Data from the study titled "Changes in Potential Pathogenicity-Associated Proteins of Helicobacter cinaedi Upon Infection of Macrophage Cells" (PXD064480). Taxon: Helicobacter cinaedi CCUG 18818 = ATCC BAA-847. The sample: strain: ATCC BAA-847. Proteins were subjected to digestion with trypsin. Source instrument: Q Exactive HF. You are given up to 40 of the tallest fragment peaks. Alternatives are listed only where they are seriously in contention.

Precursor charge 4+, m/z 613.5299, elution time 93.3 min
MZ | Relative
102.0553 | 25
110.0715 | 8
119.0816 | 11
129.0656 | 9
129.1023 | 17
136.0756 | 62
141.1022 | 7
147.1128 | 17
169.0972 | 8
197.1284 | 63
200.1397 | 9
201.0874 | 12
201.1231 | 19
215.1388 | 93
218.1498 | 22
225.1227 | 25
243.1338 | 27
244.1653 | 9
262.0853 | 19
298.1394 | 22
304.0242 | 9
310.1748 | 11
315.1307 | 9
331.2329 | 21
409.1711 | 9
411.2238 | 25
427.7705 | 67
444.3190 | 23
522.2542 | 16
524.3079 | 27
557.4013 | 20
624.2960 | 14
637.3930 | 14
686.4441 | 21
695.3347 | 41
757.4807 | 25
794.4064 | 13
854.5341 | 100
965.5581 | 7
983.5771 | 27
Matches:
1) TC[Carbamidomethyl]YTADATGHTMLYAVANEAYK	fairly confident, 90%
Modifications: carbamidomethylation on C2; Formula: C106H159N27O36S2; Calculated monoisotopic mass: 2450.0882 Da; Precursor error: +0.9 ppm; Bonds covered: 6 of 21; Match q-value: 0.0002; Source protein: Fumarate reductase flavoprotein subunit (frdA, A0AAI8MPC7); Residues: 149-170; Organism: Helicobacter cinaedi; Order not shown by the fragments: T1-C2, Y3-A15, N18-A20
Identified fragments:
136.0756: imm(Y)
695.3347: y6+
102.0553: imm(E)
262.0853: b2+
147.1128: y1+
129.1023: y1-H2O+
624.2960: y5+
794.4064: y7+
310.1748: y2+
110.0715: imm(H)